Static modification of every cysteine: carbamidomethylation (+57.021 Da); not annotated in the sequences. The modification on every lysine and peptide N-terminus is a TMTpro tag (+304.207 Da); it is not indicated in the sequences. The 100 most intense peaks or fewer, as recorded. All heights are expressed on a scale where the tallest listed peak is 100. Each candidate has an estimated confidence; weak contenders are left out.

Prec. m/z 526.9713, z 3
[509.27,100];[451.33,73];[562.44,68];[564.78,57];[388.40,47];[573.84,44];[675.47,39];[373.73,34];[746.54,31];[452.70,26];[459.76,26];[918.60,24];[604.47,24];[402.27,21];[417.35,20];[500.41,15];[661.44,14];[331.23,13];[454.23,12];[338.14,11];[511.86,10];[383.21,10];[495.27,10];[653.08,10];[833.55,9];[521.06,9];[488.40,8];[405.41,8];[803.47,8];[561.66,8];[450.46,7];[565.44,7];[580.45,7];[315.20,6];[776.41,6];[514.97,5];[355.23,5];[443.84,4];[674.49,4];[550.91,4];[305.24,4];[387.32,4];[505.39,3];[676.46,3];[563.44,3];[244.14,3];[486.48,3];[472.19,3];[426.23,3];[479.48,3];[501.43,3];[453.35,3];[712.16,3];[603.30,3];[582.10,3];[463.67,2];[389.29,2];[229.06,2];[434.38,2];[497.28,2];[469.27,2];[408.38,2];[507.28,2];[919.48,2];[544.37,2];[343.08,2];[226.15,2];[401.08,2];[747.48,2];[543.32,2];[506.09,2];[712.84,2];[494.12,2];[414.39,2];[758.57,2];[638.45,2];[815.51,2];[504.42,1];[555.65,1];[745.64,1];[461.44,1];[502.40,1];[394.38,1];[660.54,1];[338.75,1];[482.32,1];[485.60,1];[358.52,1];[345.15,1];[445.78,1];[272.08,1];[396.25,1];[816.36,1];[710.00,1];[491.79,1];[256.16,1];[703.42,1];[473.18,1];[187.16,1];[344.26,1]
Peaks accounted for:
- 451.33: y1+ +K
- 562.44: y2+ +E(-h2o)
- 661.44: y3+ +V
- 331.23: y3++
- 833.55: y5+ +GD
- 417.35: y5++
- 452.70: y6++ +A
- 488.40: y7++ +A
- 505.39: b2+ +EA
- 604.47: b3+ +V
- 675.47: b4+ +A
- 746.54: b5+ +A
- 373.73: b5++
- 803.47: b6+ +G
- 402.27: b6++
- 918.60: b7+ +D
- 459.76: b7++
- 509.27: b8++ +V
- 564.78: b9++ +E(-h2o)
- 500.41: b8-H2O++
- 521.06: precursor-H2O+++
- 563.44: y2+ 13C
- 676.46: b4+ 13C
- 747.48: b5+ 13C
- 919.48: b7+ 13C
Likeliest peptide: EAVAAGDVE(-h2o)K (90%)
PTMs: dehydration on E9; Calculated mass: 1577.8910 Da; Explained intensity: 66%; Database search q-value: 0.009; Organism: Streptomyces venezuelae; Precursor neutral mass: 1577.892 Da; Stretches of unproven order: E1-A2

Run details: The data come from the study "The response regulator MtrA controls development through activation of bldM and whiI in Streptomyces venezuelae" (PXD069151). The sample material stems from Streptomyces venezuelae. Protease: trypsin. Recorded with CID fragmentation (instrument: Orbitrap Eclipse). Fragments were measured at unit resolution, so match them within 0.5 m/z.